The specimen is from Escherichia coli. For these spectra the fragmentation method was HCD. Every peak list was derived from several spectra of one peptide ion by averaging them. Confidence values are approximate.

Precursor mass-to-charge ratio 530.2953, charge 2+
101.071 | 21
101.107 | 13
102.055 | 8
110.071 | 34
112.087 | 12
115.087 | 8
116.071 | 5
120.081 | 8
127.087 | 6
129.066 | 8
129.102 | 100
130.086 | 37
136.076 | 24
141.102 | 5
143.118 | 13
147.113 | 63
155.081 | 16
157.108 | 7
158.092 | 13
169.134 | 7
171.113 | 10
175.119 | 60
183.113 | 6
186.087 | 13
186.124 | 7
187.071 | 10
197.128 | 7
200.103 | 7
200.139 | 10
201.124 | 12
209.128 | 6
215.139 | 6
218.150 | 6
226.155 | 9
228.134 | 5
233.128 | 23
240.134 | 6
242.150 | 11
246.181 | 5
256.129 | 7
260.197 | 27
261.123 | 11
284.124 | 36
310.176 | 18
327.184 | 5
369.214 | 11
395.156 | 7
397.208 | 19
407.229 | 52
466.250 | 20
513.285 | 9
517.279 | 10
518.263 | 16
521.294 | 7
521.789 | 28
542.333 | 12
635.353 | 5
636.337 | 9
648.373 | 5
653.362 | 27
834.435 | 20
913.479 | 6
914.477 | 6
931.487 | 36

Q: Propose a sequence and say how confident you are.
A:
1. KPGEIQPYK 99%

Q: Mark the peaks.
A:
- 101.071: imm Q
- 101.107: a1
- 102.055: imm E
- 129.102: y1-18
- 130.086: y1-17
- 136.076: imm Y
- 147.113: y1
- 209.128: b2-17
- 226.155: b2
- 284.124: internal-PGE
- 310.176: y2
- 327.184: b6^2
- 397.208: internal-PGEI
- 407.229: y3
- 466.250: y8^2
- 517.279: y4-18
- 518.263: y4-17
- 521.294: parent-18^2
- 635.353: b6-18
- 636.337: b6-17
- 648.373: y5
- 653.362: b6
- 834.435: y7
- 913.479: b8
- 914.477: b8 isotope
- 931.487: y8

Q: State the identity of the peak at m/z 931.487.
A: mz=931.487; ion=y8; description=the last 8 residues (PGEIQPYK), charge 1+

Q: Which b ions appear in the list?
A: b2, b6 and b8.

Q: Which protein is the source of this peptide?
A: Lipid A biosynthesis myristoyltransferase (lpxM, P24205), residues 307 to 315.